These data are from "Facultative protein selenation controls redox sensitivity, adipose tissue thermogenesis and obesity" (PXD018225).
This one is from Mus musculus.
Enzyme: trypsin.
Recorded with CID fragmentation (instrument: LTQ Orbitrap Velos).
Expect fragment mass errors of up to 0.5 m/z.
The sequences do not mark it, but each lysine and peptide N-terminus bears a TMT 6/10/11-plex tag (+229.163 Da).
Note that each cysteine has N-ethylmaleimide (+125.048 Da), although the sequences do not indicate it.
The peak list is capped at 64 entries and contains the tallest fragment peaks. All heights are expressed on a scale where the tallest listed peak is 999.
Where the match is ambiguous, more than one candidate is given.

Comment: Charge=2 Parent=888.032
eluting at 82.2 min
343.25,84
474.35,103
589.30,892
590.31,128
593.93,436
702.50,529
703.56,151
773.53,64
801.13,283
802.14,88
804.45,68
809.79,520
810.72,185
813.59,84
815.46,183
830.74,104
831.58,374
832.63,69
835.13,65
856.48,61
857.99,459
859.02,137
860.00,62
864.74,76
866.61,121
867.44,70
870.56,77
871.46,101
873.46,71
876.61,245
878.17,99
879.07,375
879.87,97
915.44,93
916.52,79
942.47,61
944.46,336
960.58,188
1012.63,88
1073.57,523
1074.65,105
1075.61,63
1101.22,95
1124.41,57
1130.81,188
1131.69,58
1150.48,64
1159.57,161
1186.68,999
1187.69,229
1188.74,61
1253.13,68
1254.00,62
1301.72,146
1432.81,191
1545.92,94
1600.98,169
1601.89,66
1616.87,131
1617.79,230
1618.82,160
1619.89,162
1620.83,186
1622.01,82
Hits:
1. LMDLLEEGLKR, 99%
PTMs: only the fixed ones
Molecular formula: C73[13C]8H141N17[15N]2O22S
Theoretical neutral mass: 1774.0428 Da
Backbone bonds with an ion: 7 of 10
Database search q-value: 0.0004
Protein match: Arginine--tRNA ligase, cytoplasmic (Rars1, Q9D0I9)
Observed mass: 1774.049 Da
Order not shown by the fragments: G8-K10
Labelled peaks:
| m/z | ion |
|---|---|
| 343.25 | b1 |
| 474.35 | b2 |
| 589.30 | b3 |
| 590.31 | b3+i |
| 593.93 | y8^2 |
| 702.50 | y4 |
| 703.56 | y4+i |
| 801.13 | b10^2 |
| 813.59 | y5-H2O |
| 815.46 | b5 |
| 831.58 | y5 |
| 832.63 | y5+i |
| 879.07 | p-H2O^2 |
| 942.47 | y6-H2O |
| 944.46 | b6 |
| 960.58 | y6 |
| 1073.57 | y7 or b7 |
| 1186.68 | y8 |
| 1187.69 | y8+i |
| 1301.72 | y9 |
| 1432.81 | y10 |
| 1600.98 | b10 |
| 1601.89 | b10+i |